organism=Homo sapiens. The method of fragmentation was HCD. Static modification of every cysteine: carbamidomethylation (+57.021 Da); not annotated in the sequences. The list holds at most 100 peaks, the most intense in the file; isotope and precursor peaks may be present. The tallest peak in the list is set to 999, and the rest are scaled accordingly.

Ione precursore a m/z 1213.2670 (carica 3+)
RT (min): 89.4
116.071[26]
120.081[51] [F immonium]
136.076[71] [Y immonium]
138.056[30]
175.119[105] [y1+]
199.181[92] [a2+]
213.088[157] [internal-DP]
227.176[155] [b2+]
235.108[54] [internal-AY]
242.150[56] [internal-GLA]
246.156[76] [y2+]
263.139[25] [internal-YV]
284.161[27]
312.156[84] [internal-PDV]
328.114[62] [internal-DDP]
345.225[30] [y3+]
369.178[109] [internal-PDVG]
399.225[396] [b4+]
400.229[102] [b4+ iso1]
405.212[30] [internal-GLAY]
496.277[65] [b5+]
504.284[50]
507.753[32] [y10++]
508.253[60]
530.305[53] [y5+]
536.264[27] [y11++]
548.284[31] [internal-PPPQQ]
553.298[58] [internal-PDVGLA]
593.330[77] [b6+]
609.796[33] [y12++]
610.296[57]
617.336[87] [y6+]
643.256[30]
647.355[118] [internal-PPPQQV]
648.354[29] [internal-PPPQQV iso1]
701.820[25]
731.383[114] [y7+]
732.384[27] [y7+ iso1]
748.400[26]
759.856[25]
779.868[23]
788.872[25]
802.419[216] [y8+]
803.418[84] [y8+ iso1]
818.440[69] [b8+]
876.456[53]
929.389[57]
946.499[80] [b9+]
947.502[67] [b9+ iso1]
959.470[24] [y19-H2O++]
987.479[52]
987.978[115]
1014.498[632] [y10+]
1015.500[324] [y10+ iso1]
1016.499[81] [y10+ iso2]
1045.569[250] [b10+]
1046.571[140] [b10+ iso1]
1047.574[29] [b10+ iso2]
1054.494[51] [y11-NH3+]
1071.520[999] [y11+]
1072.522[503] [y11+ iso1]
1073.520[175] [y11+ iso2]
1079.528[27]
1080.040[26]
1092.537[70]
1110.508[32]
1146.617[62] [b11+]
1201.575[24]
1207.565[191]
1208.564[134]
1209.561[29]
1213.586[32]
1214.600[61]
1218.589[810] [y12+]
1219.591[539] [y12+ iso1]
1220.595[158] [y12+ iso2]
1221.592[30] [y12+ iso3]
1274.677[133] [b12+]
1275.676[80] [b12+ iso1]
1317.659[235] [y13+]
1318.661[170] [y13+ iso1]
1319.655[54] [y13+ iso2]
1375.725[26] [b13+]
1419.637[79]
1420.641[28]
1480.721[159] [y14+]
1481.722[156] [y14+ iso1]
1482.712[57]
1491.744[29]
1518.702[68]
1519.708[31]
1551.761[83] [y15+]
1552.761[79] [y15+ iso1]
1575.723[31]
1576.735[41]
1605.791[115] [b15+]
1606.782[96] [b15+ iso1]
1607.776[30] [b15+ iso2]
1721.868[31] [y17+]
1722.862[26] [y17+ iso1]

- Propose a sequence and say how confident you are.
  LLGDPPPQQVTQTDDPDVGLAYVFGPDANSGQVAR (prob. 99%)

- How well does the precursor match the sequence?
  Calculated m/z: 1213.2638; error: +2.6 ppm.

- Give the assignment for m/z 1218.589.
  m/z 1218.589 is y12+: the last 12 residues (FGPDANSGQVAR), charge 1+.

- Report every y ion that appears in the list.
  y1, y2, y3, y5, y6, y7, y8, y10, y11, y12, y13, y14, y15 and y17.

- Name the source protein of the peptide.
  Collagen alpha-1(XVIII) chain (COL18A1, P39060), residues 462 to 496.